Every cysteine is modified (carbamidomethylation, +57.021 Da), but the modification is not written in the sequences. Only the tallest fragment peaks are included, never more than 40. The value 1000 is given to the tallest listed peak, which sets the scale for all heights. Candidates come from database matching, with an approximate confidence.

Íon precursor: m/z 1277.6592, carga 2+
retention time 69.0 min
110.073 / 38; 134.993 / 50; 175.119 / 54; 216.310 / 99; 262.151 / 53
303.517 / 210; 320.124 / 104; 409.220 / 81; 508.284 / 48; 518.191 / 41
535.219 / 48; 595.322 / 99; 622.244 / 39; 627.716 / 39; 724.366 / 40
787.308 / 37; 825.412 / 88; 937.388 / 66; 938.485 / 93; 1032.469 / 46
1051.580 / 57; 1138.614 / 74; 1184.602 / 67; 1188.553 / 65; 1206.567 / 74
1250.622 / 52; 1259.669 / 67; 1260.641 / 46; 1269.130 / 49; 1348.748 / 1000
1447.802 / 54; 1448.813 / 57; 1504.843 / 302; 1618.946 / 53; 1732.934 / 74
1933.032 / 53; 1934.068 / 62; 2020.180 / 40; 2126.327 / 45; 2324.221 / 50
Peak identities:
m/z 175.119: y1 +R
m/z 262.151: y2 +S
m/z 409.220: y3 +F
m/z 508.284: y4 +V
m/z 595.322: y5 +S
m/z 724.366: y6 +E
m/z 825.412: y7 +T
m/z 938.485: y8 +I
m/z 1051.580: y9 +I
m/z 1138.614: y10 +S
m/z 1348.748: y12 +PL
m/z 1447.802: y13 +V
m/z 1504.843: y14 +G
m/z 1732.934: y16 +DL
m/z 320.124: b2 +W[+31.9898]T
m/z 535.219: b4 +SQ
m/z 622.244: b5 +S
m/z 937.388: b8 +SLD
m/z 1206.567: b11 +LGV
m/z 518.191: b4-NH3
m/z 1032.469: b9-H2O
m/z 1188.553: b11-H2O
m/z 1269.130: prec-NH3++
m/z 1448.813: y13 isotope
Putative peptide: W[+31.9898]TSQSSLDLGVPLSIITESVFSR (fairly confident)
Modifications: dioxidation on W1 | Theoretical neutral mass: 2553.2962 Da | Mass error: +3.0 ppm | Matched intensity: 73% | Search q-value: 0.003 | Protein: 6-phosphogluconate dehydrogenase, decarboxylating (gndA, A0ABT6TKZ3) | Protein positions: 266-288 | Residues the ladder does not order: W1-T2, S3-Q4, S6-L7, P12-L13

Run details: Organism(s): Cohnella sp. Digestion enzyme: trypsin. Instrument: Q Exactive HF (fragmentation by HCD).